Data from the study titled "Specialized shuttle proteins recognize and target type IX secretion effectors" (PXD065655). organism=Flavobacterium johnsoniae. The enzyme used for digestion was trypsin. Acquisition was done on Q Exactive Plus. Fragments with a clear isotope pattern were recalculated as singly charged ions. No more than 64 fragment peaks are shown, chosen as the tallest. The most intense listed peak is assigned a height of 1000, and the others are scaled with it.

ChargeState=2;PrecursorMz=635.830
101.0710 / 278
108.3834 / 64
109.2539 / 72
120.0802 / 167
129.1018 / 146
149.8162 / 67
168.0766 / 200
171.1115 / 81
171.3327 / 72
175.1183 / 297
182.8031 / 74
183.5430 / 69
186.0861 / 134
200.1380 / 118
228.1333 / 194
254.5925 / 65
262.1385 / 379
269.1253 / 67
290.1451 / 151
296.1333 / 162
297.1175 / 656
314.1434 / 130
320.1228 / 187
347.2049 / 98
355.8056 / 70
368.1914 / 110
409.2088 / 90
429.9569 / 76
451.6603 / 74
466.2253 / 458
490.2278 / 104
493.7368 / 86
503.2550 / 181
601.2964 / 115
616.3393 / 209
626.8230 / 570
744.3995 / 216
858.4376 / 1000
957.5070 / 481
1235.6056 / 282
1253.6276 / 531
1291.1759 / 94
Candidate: QGQVNQLNVDR (prob. 99%)
Mods: none
Chemical formula: C51H87N19O19
Monoisotopic mass: 1269.6426 Da
Bonds covered: 8 of 10
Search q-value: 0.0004
From protein: DUF4136 domain-containing protein (BKM63_06745, A0A1J7CLZ8)
Location: 53-63
Organism: Flavobacterium johnsoniae
Marked peaks:
  101.0710 a1
  168.0766 b2-H2O
  175.1183 y1
  186.0861 b2
  200.1380 QV-CO internal
  228.1333 QV internal
  290.1451 y2
  296.1333 b3-H2O
  297.1175 b3-NH3
  314.1434 b3
  503.2550 y4
  616.3393 y5
  626.8230 parent-H2O++
  744.3995 y6
  858.4376 y7
  957.5070 y8